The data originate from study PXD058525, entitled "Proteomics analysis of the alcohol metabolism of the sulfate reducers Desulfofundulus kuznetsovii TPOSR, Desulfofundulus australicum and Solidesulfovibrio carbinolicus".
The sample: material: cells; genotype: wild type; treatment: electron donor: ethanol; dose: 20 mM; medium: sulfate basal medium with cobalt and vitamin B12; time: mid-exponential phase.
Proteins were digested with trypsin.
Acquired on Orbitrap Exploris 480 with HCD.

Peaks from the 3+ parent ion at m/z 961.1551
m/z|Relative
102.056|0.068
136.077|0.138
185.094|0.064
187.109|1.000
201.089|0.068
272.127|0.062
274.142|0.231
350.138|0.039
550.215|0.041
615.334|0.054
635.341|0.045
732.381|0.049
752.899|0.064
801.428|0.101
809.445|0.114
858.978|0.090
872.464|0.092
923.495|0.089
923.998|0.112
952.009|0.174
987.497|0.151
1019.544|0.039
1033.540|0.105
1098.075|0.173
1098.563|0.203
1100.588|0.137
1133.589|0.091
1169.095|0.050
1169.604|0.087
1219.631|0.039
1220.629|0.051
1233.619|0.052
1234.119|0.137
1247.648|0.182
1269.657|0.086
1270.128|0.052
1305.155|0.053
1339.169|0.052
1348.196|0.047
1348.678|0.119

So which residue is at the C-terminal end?
Alanine [A].

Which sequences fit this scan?
VDRIMSVADLFKELVEGYEAAEAASPA (secure)

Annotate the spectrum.
187.109 is y2 | 274.142 is y3 | 615.334 is b5 | 801.428 is b7 | 872.464 is b8 | 987.497 is b9 | 1100.588 is b10 | 1247.648 is b11 | 752.899 is b13^2 | 809.445 is b14^2 | 858.978 is b15^2 | 923.495 is b16^2 | 952.009 is b17^2 | 1033.540 is b18^2 | 1098.075 is b19^2 | 1133.589 is b20^2 | 1169.095 is b21^2 | 1233.619 is b22^2 | 1348.196 is b25^2 | 1339.169 is b25-H2O^2 | 185.094 is internal SP | 201.089 is internal EA | 272.127 is internal EAA | 350.138 is internal EGY | 102.056 is imm E | 136.077 is imm Y | 923.998 is b16^2 iso1 | 1169.604 is b21^2 iso1 | 1234.119 is b22^2 iso1

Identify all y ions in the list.
y2 and y3.